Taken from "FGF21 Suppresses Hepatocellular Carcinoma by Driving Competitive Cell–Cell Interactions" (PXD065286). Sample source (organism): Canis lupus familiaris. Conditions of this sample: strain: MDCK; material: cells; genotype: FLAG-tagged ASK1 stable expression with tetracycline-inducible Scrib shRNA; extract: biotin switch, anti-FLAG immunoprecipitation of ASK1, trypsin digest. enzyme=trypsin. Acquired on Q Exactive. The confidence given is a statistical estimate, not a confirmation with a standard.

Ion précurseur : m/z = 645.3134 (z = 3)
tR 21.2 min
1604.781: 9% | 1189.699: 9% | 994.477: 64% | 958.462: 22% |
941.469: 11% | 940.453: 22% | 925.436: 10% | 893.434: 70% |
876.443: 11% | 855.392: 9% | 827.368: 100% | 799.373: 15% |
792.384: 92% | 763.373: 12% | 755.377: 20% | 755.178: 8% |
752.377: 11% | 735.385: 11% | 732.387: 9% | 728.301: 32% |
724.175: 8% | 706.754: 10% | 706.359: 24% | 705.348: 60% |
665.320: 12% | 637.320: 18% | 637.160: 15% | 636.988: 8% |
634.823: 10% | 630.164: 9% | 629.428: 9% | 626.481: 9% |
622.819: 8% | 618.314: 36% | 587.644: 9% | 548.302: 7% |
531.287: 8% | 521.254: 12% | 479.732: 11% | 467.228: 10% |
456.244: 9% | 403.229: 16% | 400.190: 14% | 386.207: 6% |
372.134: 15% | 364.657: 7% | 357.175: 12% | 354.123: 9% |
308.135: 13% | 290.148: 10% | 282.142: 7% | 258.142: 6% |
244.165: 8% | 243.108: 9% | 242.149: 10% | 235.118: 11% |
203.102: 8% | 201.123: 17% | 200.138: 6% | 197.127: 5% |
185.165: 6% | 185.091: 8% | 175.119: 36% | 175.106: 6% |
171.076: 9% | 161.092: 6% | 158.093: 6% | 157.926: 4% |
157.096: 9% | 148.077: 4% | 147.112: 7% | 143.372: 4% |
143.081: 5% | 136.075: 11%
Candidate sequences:
1. SM[+15.9949]HPTTGVITTSSSQLDR	near certain
Modifications: oxidation on M2 | Formula: C78H132N24O31S | Explained intensity: 63% | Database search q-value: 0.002 | Observed mass: 1932.918 Da | Cleavage: one end was not made by the enzyme | Order taken from the database: S1-H3, P4-G7
Fragment assignments: int. GV (157.096); y1-NH3 (158.093); b2-CH4SO (171.076); int. TT-CO (175.106); y1 (175.119); int. TT-H2O (185.091); int. TT (203.102); int. HP (235.118); int. QL (242.149); int. TGV (258.142); y2 (290.148); b3-CH4SO (308.135); b3-H2O (354.123); int. QLD (357.175); b7^2 (364.657); b3 (372.134); y3-NH3 (386.207); y3 (403.229); int. PTTGV (456.244); b10^2 (521.254); y4 (531.287); y5 (618.314); y6 (705.348); b7 (728.301); b8-CH4SO (763.373); y7 (792.384); a8 (799.373); b8 (827.368); y8 (893.434); b9 (940.453); y9 (994.477)